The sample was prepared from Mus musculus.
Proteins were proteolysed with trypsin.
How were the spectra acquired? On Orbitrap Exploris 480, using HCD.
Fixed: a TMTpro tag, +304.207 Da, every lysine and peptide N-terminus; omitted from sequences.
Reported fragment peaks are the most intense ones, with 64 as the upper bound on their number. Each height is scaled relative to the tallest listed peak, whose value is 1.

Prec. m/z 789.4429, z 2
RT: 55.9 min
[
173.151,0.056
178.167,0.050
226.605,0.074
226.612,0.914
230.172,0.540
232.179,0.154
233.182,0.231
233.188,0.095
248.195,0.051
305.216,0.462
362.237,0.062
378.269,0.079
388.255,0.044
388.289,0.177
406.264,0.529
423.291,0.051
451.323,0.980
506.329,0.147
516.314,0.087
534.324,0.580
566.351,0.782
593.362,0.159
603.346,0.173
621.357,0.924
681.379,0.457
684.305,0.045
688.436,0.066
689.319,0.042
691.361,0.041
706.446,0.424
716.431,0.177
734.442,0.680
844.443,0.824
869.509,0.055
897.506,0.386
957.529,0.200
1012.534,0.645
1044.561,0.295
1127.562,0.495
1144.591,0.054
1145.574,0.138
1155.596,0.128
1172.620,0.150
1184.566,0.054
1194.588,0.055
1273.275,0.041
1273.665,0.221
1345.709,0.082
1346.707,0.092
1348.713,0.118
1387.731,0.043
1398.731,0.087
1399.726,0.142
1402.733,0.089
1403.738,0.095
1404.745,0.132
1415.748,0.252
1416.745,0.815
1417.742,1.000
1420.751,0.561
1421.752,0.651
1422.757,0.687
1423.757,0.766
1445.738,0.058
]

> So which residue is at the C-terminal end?
Lysine (K).

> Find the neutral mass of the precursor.
(m/z − 1.00728) × 2 = 1576.871 Da.

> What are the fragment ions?
451.323 (y1+ +K); 566.351 (y2+ +D); 681.379 (y3+ +D); 844.443 (y4+ +Y); 957.529 (y5+ +I); 1044.561 (y6+ +S); 1172.620 (y7+ +Q); 406.264 (b1+ +T); 534.324 (b2+ +Q); 621.357 (b3+ +S); 734.442 (b4+ +I); 897.506 (b5+ +Y); 1012.534 (b6+ +D); 1127.562 (b7+ +D); 1155.596 (y7-NH3+); 516.314 (b2-H2O+); 603.346 (b3-H2O+); 716.431 (b4-H2O+); 378.269 (a1+); 506.329 (a2+); 593.362 (a3+); 706.446 (a4+); 869.509 (a5+); 305.216 (whole tag)

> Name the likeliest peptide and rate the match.
TQSIYDDK (99%)

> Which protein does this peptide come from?
Excitatory amino acid transporter 2 (Slc1a2, P43006), residues 518 to 525; number of other genes with the same peptide: 2.

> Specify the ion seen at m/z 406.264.
The annotation at m/z 406.264 is b1+, which stands for the first residue (T), charge 1+.

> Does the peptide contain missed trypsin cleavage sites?
Missed cleavages: none.